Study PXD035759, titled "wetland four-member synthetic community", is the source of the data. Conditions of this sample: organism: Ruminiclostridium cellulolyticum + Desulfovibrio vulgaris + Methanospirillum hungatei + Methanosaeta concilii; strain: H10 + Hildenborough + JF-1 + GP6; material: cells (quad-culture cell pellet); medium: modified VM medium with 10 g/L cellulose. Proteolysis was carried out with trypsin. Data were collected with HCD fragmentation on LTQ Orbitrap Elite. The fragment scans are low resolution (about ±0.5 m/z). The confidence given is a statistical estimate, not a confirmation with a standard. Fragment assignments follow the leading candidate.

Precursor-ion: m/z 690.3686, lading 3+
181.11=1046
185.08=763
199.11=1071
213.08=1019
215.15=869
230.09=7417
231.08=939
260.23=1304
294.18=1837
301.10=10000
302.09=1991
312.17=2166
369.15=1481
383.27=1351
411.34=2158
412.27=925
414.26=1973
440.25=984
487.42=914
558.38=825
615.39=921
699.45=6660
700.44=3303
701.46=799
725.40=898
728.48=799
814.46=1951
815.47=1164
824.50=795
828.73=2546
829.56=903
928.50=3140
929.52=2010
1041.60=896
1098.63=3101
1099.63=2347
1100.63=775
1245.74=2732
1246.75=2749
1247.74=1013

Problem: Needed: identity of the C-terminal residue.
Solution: K, that is, lysine.

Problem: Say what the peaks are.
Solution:
* 260.23 = y2 +IK
* 487.42 = y4 +NI
* 699.45 = y6 +PD
* 814.46 = y7 +D
* 928.50 = y8 +N
* 1041.60 = y9 +L
* 1098.63 = y10 +G
* 1245.74 = y11 +F
* 828.73 = y15²⁺
* 230.09 = b2 +DN
* 301.10 = b3 +A
* 414.26 = b4 +I
* 725.40 = b7 +PTL
* 824.50 = b8 +V
* 213.08 = b2-NH3
* 700.44 = y6 iso1
* 815.47 = y7 iso1
* 929.52 = y8 iso1
* 1099.63 = y10 iso1

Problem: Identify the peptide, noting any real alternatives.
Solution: DNAIPTLVFGLNDPDNIIK 0.99

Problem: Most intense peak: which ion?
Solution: Ion: b3. m/z: 301.10. Corresponds to the first 3 residues (DNA), charge 1+.

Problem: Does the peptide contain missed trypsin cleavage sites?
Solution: The peptide contains none.

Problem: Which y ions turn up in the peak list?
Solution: y2, y4, y6, y7, y8, y9, y10, y11 and y15.